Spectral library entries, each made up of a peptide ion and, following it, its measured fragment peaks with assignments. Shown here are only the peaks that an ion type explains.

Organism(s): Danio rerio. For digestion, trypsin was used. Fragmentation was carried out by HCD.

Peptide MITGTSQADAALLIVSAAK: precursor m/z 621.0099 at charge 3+
[157.134, 7] [int. AL-CO]
[159.077, 11] [int. TG]
[185.129, 5] [int. AL]
[187.072, 9] [int. AD]
[199.181, 22] [int. LL-CO]
[216.099, 10] [int. SQ]
[217.138, 89] [a(2)]
[218.151, 21] [y(2)]
[227.176, 17] [int. LL]
[230.114, 7] [int. SAA]
[240.135, 8] [int. VSA-H2O]
[245.133, 31] [b(2)]
[258.109, 8] [int. ADA]
[258.146, 5] [int. VSA]
[287.138, 5] [int. SQA]
[289.188, 19] [y(3)]
[298.214, 6] [int. ALL]
[329.147, 6] [int. ADAA]
[329.183, 5] [int. VSAA]
[346.181, 9] [b(3)]
[371.194, 5] [int. DAAL]
[371.231, 5] [int. IVSA]
[376.220, 57] [y(4)]
[402.164, 6] [int. SQAD]
[475.288, 66] [y(5)]
[486.238, 7] [b(5)-H2O]
[504.249, 10] [b(5)]
[573.272, 8] [b(6)-H2O]
[588.373, 100] [y(6)]
[701.457, 96] [y(7)]
[719.340, 13] [b(7)]
[790.377, 7] [b(8)]
[814.541, 45] [y(8)]
[885.579, 33] [y(9)]
[905.404, 24] [b(9)]
[956.619, 17] [y(10)]
[958.433, 9] [b(10)-H2O]
[976.439, 14] [b(10)]
[1029.465, 12] [b(11)-H2O]
[1047.481, 21] [b(11)]
[1071.647, 17] [y(11)]
[1142.689, 12] [y(12)]
[1160.567, 7] [b(12)]
Confidence: 99%

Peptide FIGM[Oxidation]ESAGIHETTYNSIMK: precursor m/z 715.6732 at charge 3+
[171.113, 4] [int. IG]
[205.065, 7] [int. GM[Oxidation]]
[233.165, 100] [a(2)]
[242.151, 3] [int. AGI]
[260.143, 3] [y(2)-H2O]
[261.160, 13] [b(2)]
[278.154, 26] [y(2)]
[318.183, 8] [b(3)]
[334.109, 4] [int. GM[Oxidation]E]
[391.237, 4] [y(3)]
[478.272, 4] [y(4)]
[592.314, 5] [y(5)]
[603.287, 3] [y(10)-H2O++]
[612.292, 10] [y(10)++]
[697.347, 5] [y(12)++]
[732.863, 4] [y(13)++]
[755.385, 3] [y(6)]
[776.378, 8] [y(14)++]
[831.896, 7] [y(15)-H2O++]
[840.895, 8] [y(15)++]
[856.434, 4] [y(7)]
[910.930, 23] [y(17)-CH4SO++]
[933.923, 4] [y(17)-H2O++]
[942.928, 21] [y(17)++]
[957.471, 8] [y(8)]
[1086.513, 13] [y(9)]
[1205.565, 3] [y(10)-H2O]
[1206.554, 3] [y(10)-NH3]
[1223.575, 17] [y(10)]
[1393.687, 7] [y(12)]
[1551.747, 3] [y(14)]
Confidence: 99%

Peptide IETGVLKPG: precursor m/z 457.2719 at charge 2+
[102.055, 19] [imm(E)]
[173.093, 57] [y(2)]
[215.140, 100] [a(2)]
[243.134, 59] [b(2)]
[258.146, 76] [int. TGV]
[270.182, 5] [int. GVL]
[301.188, 27] [y(3)]
[371.230, 26] [b(7)++]
[387.188, 10] [int. ETGV]
[414.272, 14] [y(4)]
[472.277, 5] [a(5)]
[482.263, 8] [b(5)-H2O]
[500.275, 6] [b(5)]
[570.363, 11] [y(6)]
[671.411, 23] [y(7)]
[782.443, 6] [y(8)-H2O]
[800.454, 10] [y(8)]
Confidence: 99%